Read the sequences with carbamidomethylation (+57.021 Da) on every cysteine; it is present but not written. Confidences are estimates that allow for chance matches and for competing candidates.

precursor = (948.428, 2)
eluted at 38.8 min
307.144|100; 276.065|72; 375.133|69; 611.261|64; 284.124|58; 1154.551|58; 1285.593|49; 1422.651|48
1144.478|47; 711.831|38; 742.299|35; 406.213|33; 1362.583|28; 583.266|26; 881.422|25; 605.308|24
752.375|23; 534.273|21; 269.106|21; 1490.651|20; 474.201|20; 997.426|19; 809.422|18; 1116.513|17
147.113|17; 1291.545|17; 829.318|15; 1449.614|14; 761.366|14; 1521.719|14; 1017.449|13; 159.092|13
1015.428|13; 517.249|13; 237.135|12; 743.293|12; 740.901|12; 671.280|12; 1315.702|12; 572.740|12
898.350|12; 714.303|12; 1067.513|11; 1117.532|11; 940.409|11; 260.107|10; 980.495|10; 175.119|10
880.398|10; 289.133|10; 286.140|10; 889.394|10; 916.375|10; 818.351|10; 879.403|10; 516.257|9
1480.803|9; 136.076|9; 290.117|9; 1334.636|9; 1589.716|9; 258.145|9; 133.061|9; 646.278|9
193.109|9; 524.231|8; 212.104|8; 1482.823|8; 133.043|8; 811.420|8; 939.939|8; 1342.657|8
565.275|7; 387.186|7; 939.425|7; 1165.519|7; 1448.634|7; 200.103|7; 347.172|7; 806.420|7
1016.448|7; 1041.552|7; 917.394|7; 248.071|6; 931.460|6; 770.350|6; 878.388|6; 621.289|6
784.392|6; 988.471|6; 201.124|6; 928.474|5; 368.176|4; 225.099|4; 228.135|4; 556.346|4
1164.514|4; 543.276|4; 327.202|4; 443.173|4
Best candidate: DCVVHMSSVEFAQVCK
Match probability: 99%
Elemental formula: C79H126N22O26S3; Theoretical neutral mass: 1894.8376 Da; Matched intensity: 69%; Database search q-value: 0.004; Cleavage: one end was not made by the enzyme
Peak labels: 307.144 = y2; 276.065 = b2; 375.133 = b3; 611.261 = b5; 1154.551 = y10; 1285.593 = y11; 1422.651 = y12; 1144.478 = b10; 711.831 = y12^2+; 742.299 = b6; 406.213 = y3; 1362.583 = b12; 583.266 = a5; 881.422 = y7; 605.308 = y5; 752.375 = y6; 534.273 = y4; 269.106 = internal-HM; 1490.651 = b13; 474.201 = b4; 997.426 = b9-H2O; 147.113 = y1; 1291.545 = b11; 761.366 = y13^2+; 1521.719 = y13; 1015.428 = b9; 517.249 = y4-NH3; 237.135 = internal-VH; 572.740 = b10^2+; 898.350 = b8-H2O; 714.303 = a6; 1067.513 = y9; 260.107 = internal-CV; 980.495 = y8; 289.133 = y2-H2O; 916.375 = b8; 516.257 = y4-H2O; 290.117 = y2-NH3; 1589.716 = b14; 646.278 = b11^2+; 133.043 = Imm-C(cam); 939.425 = parent-H2O^2+; 200.103 = internal-AQ; 347.172 = internal-FAQ; 248.071 = a2; 368.176 = internal-VHM; 228.135 = internal-QV; 443.173 = internal-HMSS

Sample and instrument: The proteins had been digested by trypsin. These spectra were measured on Q Exactive.